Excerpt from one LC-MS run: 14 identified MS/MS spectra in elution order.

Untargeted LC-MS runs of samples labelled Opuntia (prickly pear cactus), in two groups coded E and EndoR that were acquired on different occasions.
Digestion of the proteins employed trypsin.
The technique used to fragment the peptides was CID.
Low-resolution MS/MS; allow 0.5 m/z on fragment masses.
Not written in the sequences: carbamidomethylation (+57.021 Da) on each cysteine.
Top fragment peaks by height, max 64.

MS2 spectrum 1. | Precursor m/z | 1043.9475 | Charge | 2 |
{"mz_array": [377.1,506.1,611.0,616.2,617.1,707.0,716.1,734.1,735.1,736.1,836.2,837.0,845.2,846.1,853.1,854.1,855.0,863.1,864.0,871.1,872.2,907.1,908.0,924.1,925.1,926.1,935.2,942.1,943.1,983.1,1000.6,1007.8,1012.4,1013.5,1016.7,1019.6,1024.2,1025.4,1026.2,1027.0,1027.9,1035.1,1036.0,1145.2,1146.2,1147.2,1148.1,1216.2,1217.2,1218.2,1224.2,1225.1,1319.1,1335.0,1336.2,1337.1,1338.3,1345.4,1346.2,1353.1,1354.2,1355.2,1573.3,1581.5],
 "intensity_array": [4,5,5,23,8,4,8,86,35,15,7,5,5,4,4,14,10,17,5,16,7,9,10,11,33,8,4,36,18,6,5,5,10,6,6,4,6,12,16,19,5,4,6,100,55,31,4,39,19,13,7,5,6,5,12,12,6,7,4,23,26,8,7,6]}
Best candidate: SPAEENNEAPNAEPMETEK
Est. probability: 99%
Other possibilities: none in contention
Elemental formula: C84H131N23O37S
Labelled peaks:
377.1,y3
506.1,y4
611.0,b6-17
716.1,y6-18
734.1,y6
735.1,y6 isotope
845.2,y7-18
853.1,b8-18
854.1,b8-17
855.0,b8-17 isotope
863.1,y7
864.0,y7 isotope
871.1,b8
872.2,b8 isotope
924.1,b9-18
925.1,b9-17
926.1,b9-17 isotope
942.1,b9
943.1,b9 isotope
1145.2,y10
1146.2,y10 isotope
1216.2,y11
1217.2,y11 isotope
1224.2,b12
1225.1,b12 isotope
1345.4,y12
1346.2,y12 isotope
1581.5,b15

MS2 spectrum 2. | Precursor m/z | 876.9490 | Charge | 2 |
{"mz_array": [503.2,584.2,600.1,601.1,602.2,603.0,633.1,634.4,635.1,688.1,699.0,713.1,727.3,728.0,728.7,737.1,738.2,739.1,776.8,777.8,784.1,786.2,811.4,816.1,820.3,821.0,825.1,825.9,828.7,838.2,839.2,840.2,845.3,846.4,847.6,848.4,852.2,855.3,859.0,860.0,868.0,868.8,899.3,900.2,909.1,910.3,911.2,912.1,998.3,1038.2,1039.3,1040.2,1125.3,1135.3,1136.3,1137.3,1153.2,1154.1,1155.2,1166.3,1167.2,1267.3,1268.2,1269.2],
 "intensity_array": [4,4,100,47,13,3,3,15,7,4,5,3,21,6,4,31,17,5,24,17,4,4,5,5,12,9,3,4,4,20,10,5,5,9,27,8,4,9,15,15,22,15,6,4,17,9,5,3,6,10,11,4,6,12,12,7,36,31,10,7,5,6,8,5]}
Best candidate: ISVGETQEATHPNTLR
Est. probability: 99%
Other possibilities: none in contention
Elemental formula: C73H121N23O27
Labelled peaks:
600.1,y5
601.1,y5 isotope
634.4,y11(2+)
727.3,y13(2+)
737.1,y6
738.2,y6 isotope
776.8,y14(2+)
816.1,a8
820.3,y15(2+) or y7-18
838.2,y7
839.2,y7 isotope
868.0,precursor-18(2+)
909.1,y8
910.3,y8 isotope
998.3,b10-18
1038.2,y9
1125.3,a11
1135.3,b11-18
1136.3,b11-17
1137.3,b11-17 isotope
1153.2,b11
1154.1,b11 isotope
1166.3,y10
1167.2,y10 isotope
1267.3,y11

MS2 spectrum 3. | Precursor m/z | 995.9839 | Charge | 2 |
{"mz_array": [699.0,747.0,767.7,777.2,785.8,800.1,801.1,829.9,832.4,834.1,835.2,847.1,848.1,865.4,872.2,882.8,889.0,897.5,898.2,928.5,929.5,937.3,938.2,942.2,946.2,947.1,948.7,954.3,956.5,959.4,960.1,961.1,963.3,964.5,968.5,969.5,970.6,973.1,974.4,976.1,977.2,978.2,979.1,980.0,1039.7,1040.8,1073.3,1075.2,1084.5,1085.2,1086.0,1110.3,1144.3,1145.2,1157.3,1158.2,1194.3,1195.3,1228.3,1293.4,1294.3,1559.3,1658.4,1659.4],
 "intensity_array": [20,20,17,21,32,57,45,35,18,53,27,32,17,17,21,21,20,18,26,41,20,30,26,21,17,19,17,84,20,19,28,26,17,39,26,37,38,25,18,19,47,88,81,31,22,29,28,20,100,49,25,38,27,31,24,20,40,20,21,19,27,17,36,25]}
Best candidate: KLESSSDSPAAASQEAVSQV
Est. probability: 90%
Other possibilities: none in contention
Elemental formula: C81H135N23O35
Labelled peaks:
747.0,b7
829.9,b17(2+)
834.1,b8
835.2,b8 isotope
847.1,y8
848.1,y8 isotope
1073.3,b11
1144.3,b12
1157.3,y12
1158.2,y12 isotope
1658.4,b17
1659.4,b17 isotope

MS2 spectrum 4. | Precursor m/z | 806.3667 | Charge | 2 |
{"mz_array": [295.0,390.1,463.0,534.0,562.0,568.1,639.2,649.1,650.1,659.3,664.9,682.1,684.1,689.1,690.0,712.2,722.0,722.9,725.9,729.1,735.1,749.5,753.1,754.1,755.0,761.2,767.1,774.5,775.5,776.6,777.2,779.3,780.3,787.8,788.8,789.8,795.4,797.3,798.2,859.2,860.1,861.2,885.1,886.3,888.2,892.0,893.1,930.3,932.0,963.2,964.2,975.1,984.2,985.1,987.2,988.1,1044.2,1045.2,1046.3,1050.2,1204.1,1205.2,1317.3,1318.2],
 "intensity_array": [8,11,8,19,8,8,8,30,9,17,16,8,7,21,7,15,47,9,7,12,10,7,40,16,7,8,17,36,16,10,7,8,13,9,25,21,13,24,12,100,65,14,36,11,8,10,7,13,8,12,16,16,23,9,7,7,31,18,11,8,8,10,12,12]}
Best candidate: FM[Oxidation]LCGGAPLSGDSQR
Est. probability: 99%
Other possibilities: none in contention
Elemental formula: C66H106N20O23S2
Labelled peaks:
295.0,b2
390.1,y3 or b3-18
562.0,y5
568.1,b4
649.1,y6
650.1,y6 isotope
659.3,y13(2+)
682.1,b6
735.1,b7-18
753.1,b7
754.1,b7 isotope
797.3,precursor-18(2+)
859.2,y8
860.1,y8 isotope
930.3,y9
963.2,b9
987.2,y10
1044.2,y11
1045.2,y11 isotope
1050.2,b10
1317.3,y13
1318.2,y13 isotope

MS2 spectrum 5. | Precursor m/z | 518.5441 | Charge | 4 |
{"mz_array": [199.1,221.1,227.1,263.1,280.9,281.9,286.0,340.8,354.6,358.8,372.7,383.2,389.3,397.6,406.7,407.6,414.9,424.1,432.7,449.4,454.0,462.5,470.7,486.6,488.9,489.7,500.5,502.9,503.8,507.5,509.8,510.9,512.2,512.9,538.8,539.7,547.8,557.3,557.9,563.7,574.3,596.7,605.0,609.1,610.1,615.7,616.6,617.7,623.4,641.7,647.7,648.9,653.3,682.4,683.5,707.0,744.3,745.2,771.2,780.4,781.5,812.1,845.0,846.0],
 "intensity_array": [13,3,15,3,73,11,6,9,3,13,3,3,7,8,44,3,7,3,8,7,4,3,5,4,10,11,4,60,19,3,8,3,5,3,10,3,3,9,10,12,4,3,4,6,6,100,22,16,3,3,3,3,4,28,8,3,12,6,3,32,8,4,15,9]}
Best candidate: LIGVEPVESAVLSGGKPGPHK
Est. probability: 99%
Other possibilities: none in contention
Elemental formula: C93H155N25O28
Labelled peaks:
199.1,a2
227.1,b2
383.2,b4
432.7,y9(2+)
538.8,y11(2+) or b11-18(2+)
563.7,y17(3+)
574.3,y12(2+)
615.7,y19(3+)
682.4,y14(2+)
780.4,y16(2+)
845.0,y17(2+)

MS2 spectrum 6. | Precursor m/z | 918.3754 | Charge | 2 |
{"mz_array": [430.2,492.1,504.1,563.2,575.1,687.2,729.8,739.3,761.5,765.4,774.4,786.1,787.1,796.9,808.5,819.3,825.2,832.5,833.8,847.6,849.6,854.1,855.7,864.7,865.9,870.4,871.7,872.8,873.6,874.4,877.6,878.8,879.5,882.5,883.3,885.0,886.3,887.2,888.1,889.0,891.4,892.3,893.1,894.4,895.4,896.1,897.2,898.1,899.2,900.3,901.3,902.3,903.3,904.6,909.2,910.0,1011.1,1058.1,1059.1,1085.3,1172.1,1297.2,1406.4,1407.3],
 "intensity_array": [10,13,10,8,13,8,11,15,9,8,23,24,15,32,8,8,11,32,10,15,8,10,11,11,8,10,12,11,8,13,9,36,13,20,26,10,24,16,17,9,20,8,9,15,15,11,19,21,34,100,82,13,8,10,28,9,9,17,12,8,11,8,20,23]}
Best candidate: ATACNM[Oxidation]LCCYADELK
Est. probability: 90%
Other possibilities: none in contention
Elemental formula: C73H118N20O27S4
Labelled peaks:
504.1,y4
575.1,y5
796.9,y12(2+)
832.5,y13(2+)

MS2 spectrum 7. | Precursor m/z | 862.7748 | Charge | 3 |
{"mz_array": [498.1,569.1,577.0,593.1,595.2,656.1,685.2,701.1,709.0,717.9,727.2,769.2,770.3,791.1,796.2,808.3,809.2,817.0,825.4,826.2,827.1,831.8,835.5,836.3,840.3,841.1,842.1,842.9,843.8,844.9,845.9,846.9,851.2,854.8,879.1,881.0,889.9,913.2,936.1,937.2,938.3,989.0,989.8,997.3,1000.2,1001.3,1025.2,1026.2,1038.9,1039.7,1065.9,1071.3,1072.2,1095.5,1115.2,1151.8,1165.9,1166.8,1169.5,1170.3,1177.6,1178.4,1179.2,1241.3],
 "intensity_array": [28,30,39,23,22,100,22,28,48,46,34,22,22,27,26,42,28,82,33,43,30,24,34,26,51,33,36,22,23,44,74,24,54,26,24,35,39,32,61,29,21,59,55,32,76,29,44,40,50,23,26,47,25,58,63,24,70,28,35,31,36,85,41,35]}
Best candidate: DKITELGTPAPVLVSEGANTM[Oxidation]DVGR
Est. probability: 90%
Other possibilities: none in contention
Elemental formula: C109H184N30O40S
Labelled peaks:
569.1,b5-18
593.1,y5
717.9,b14(2+)
791.1,y7-17
808.3,y7
809.2,y7 isotope
826.2,b16(2+)
854.8,b17(2+)
879.1,y8
889.9,b18(2+)
936.1,y9
937.2,y9 isotope
997.3,b20(2+)
1000.2,y20(2+)
1071.3,b21(2+)
1115.2,y22(2+)

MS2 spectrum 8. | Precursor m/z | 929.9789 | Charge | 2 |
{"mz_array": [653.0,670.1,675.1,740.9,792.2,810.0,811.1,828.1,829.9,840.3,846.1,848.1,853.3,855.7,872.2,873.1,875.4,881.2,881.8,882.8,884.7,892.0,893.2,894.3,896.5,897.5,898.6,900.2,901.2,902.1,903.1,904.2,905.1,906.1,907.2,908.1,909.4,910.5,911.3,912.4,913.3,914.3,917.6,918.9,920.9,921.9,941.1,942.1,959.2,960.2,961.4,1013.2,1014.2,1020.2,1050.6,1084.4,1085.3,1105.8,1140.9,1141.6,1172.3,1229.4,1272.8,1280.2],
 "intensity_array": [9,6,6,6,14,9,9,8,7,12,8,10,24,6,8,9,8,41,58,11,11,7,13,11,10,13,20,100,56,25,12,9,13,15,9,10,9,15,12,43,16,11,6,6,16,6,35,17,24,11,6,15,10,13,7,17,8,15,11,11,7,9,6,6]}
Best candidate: EASIADTSALPQLSGVGSR
Est. probability: 90%
Other possibilities: none in contention
Elemental formula: C77H131N23O30
Labelled peaks:
670.1,b7-18
675.1,y7
828.1,b9-18
829.9,y17(2+)
846.1,b9
900.2,y9
901.2,y9 isotope
920.9,precursor-18(2+)
941.1,b10-18
942.1,b10-18 isotope
959.2,b10
960.2,b10 isotope
1013.2,y10
1014.2,y10 isotope
1084.4,y11
1085.3,y11 isotope

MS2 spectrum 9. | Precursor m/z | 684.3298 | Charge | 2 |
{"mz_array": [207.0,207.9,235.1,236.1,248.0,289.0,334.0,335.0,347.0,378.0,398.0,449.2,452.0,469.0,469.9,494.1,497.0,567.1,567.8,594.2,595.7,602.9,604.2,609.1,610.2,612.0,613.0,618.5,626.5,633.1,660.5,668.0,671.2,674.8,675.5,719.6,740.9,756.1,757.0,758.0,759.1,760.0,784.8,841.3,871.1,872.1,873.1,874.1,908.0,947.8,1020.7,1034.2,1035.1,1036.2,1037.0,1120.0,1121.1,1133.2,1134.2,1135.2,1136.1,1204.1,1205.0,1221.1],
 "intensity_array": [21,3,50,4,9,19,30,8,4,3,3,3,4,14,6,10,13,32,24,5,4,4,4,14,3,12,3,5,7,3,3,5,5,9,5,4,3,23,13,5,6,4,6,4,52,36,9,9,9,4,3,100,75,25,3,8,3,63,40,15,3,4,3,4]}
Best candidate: YAVYDFDFVTK
Est. probability: 99%
Other possibilities: none in contention
Elemental formula: C67H90N12O19
Labelled peaks:
207.0,a2
235.1,b2
248.0,y2
334.0,b3
347.0,y3
469.0,a4
494.1,y4
497.0,b4
567.1,y9(2+)
609.1,y5
610.2,y5 isotope
612.0,b5
613.0,b5 isotope
756.1,y6
757.0,y6 isotope
759.1,b6
871.1,y7
872.1,y7 isotope
874.1,b7
1034.2,y8
1035.1,y8 isotope
1133.2,y9
1134.2,y9 isotope
1221.1,b10

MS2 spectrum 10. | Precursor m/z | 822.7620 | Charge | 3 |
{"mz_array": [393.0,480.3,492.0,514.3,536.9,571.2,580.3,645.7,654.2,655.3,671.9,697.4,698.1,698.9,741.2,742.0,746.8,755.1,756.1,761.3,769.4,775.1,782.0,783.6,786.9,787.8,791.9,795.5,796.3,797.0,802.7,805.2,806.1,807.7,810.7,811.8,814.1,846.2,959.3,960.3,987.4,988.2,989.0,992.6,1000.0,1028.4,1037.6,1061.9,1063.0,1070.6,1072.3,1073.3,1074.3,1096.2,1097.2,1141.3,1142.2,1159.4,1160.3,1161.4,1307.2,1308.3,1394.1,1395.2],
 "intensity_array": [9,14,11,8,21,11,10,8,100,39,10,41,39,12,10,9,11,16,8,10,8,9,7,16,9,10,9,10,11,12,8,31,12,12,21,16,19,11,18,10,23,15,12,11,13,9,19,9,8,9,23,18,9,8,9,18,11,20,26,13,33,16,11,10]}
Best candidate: IAAAPSHVVILSPNNFDEVVMDK
Est. probability: 90%
Other possibilities: none in contention
Elemental formula: C110H176N28O34S
Labelled peaks:
393.0,y3
480.3,b10(2+)
492.0,y4
536.9,b11(2+)
571.2,b12-18(2+)
580.3,b12(2+)
654.2,y11(2+)
697.4,y12(2+)
761.3,y21(3+)
810.7,y14(2+)
846.2,b9
959.3,b10
960.3,b10 isotope
1028.4,b20-18(2+)
1037.6,b20(2+)
1070.6,y19(2+)
1072.3,b11
1073.3,b11 isotope
1096.2,y9
1141.3,y21(2+)
1159.4,b12
1160.3,b22(2+)
1307.2,y11
1308.3,y11 isotope

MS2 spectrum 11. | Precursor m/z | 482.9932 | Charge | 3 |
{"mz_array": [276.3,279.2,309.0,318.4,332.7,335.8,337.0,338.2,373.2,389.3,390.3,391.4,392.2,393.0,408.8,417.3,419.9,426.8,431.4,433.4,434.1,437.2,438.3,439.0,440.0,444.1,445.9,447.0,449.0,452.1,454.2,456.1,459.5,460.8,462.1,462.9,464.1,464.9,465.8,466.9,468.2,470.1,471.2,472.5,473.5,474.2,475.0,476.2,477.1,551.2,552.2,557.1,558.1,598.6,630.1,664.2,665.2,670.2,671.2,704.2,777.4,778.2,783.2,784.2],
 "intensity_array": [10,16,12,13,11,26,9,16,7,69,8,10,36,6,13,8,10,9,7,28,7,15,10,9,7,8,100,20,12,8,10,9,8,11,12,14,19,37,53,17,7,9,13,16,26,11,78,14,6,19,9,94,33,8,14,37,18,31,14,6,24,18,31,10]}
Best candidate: KVILPIILPALEK
Est. probability: 95%
Other possibilities: none in contention
Elemental formula: C71H127N15O16
Labelled peaks:
279.2,y5(2+)
332.7,b6(2+)
335.8,y6(2+)
389.3,b7(2+)
392.2,y7(2+)
445.9,b8(2+)
454.2,b4
551.2,b5
552.2,b5 isotope
557.1,y5
558.1,y5 isotope
664.2,b6
665.2,b6 isotope
670.2,y6
671.2,y6 isotope
777.4,b7
783.2,y7
784.2,y7 isotope

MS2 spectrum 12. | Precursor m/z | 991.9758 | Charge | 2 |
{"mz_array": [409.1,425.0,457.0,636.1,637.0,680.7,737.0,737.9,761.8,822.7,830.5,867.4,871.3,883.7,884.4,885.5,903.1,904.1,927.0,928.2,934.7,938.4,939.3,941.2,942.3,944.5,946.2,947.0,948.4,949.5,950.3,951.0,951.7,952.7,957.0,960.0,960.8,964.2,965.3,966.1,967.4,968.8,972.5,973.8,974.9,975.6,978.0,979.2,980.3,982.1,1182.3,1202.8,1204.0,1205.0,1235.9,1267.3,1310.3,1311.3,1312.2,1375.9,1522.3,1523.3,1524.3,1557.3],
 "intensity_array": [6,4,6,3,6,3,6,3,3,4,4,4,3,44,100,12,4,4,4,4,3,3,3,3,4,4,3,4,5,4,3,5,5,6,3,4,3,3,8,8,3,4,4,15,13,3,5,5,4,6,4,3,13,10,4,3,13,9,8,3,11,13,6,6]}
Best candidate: ESPM[Oxidation]PDPSELFTNIYVK
Est. probability: 95%
Other possibilities: none in contention
Elemental formula: C89H135N19O30S
Labelled peaks:
409.1,y3
636.1,y5
737.0,y6
737.9,y6 isotope
883.7,y15(2+)
884.4,y7
885.5,y7 isotope
979.2,y8-18
1310.3,y11
1311.3,y11 isotope
1522.3,y13
1523.3,y13 isotope
1557.3,b14-17

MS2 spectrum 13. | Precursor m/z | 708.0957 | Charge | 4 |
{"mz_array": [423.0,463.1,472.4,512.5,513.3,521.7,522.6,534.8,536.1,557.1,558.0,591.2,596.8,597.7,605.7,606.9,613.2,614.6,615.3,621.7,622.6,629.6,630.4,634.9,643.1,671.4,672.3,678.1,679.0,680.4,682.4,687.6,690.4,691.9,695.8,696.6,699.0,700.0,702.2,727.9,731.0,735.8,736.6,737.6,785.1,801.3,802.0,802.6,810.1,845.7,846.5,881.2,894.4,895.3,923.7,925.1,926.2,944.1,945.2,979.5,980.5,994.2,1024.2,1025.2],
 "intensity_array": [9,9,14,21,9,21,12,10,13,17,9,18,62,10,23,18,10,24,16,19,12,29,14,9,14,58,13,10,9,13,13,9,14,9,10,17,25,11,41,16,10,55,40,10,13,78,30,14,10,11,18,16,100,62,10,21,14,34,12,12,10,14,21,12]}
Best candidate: EGKPM[Oxidation]AELAVWMEVEAHQFEPVASK
Est. probability: 90%
Other possibilities: none in contention
Elemental formula: C126H193N31O39S2
Labelled peaks:
472.4,b9(2+)
521.7,b10(2+) or y9(2+)
596.8,y15(3+)
671.4,y12(2+)
680.4,b12(2+)
735.8,y13(2+)
801.3,y14(2+)
894.4,y15(2+) or b16(2+)
944.1,y16(2+)
979.5,y17(2+)

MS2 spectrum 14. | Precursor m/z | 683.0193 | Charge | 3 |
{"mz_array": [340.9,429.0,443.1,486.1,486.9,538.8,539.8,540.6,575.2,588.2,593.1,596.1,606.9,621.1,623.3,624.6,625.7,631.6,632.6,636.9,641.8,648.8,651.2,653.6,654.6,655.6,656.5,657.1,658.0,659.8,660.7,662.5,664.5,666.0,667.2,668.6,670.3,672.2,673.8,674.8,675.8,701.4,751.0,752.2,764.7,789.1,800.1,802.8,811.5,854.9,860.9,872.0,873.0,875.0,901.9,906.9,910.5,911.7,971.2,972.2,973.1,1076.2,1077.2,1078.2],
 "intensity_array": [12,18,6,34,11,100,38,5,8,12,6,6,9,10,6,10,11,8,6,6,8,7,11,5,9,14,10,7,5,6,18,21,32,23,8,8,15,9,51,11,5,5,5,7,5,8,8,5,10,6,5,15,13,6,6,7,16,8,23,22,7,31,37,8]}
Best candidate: NLEEALMAVPDLETINFK
Est. probability: 90%
Other possibilities: none in contention
Elemental formula: C91H147N21O30S
Labelled peaks:
486.1,b9(2+) or b4
538.8,y9(2+)
588.2,y10(2+)
648.8,b12(2+)
670.3,b6
811.5,b15-18(2+)
872.0,b8
910.5,y16(2+)
971.2,b9
1076.2,y9